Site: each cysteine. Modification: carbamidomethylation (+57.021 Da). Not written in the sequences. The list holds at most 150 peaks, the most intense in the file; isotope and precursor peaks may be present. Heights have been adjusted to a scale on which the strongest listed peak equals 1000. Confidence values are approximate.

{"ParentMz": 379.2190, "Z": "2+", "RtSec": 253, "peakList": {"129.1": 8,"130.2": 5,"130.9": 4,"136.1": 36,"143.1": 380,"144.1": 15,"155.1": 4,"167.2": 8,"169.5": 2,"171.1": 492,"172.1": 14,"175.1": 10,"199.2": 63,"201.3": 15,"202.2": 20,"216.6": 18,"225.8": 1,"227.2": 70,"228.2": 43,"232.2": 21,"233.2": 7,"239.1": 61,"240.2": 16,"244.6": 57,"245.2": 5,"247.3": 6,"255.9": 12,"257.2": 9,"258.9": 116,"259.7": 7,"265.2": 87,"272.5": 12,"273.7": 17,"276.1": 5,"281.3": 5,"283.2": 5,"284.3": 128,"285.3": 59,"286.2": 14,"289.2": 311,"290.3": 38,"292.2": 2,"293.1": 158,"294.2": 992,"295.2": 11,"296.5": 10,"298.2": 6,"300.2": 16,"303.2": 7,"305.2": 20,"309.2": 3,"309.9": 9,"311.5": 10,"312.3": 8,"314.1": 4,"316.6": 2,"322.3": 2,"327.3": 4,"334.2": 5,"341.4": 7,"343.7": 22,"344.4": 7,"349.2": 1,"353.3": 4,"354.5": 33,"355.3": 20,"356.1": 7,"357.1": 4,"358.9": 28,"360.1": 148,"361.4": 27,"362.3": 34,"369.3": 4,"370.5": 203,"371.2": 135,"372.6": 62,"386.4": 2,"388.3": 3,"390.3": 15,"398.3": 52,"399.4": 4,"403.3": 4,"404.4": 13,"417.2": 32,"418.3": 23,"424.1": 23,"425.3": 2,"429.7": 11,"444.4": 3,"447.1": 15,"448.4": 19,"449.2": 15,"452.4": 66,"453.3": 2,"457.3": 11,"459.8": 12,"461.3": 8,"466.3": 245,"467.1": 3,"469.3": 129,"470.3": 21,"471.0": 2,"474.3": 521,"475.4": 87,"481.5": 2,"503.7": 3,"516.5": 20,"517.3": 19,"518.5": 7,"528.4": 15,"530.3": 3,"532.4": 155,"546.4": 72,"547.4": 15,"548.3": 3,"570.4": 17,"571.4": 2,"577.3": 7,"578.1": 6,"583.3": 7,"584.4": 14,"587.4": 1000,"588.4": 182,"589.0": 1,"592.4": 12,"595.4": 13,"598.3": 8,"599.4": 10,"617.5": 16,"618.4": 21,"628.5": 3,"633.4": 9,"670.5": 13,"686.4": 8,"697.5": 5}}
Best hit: AVINAGGR, 99%
Modified residues: none | Chemical formula: C31H56N12O10 | Error: -1.0 ppm | Explained intensity: 65% | Bond coverage: 5 of 7 | From protein: Potassium voltage-gated channel, putative (Tb10.61.0090, Q387P8) | Residues: 12-19 | Protein's organism: Trypanosoma brucei | Order not fixed by the main ion series: A1-V2, G7-R8
Ions assigned:
ion	m/z
y2	232.2
y3	289.2
y4	360.1
y5	474.3
y6	587.4
y6 2+	294.2
b2	171.1
b3	284.3
b4	398.3
b5	469.3
b5-NH3	452.4
a2	143.1
parent-H2O 2+	370.5
b4 isotope	399.4
b5-NH3 isotope	453.3
b5 isotope	470.3
y5 isotope	475.4
y6 isotope	588.4

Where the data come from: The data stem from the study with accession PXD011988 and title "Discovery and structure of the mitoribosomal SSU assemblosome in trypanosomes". Source species: Trypanosoma brucei brucei TREU927. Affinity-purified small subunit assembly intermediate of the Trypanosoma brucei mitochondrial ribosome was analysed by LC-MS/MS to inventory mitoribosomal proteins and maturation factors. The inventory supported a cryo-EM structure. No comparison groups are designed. Recorded for this sample: strain: TREU927; material: affinity-purified mitoribosomal small subunit assembly intermediate. The digesting enzyme was trypsin. MS used: LTQ Orbitrap Elite. The fragment scans are low resolution (about ±0.5 m/z).